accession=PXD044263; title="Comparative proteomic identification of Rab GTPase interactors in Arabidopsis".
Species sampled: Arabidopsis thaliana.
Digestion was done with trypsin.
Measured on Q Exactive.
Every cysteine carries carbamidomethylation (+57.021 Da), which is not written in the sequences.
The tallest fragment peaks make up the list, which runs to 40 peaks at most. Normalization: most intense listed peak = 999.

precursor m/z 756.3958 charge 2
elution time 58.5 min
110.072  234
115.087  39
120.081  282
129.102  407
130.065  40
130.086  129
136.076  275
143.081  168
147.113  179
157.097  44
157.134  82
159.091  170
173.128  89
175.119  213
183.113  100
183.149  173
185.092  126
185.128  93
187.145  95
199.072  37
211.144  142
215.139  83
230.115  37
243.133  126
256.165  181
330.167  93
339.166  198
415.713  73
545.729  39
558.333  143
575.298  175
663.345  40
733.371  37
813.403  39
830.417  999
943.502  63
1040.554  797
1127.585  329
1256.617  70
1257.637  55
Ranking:
1) AALESPLPGTPTAMR [0.99]
Precursor error: -2.9 ppm; Matched intensity: 61%
Peak annotations:
a2	115.087
b2	143.081
int. SP-CO	157.097
int. AL-CO	157.134
y1	175.119
int. PL-CO	183.149
int. SP	185.092
int. AL	185.128
int. PL	211.144
int. LE-CO	215.139
int. LE	243.133
b3	256.165
int. LES	330.167
y8++	415.713
y5	575.298
y7	733.371
y8	830.417
y9	943.502
y10	1040.554
y11	1127.585
y12	1256.617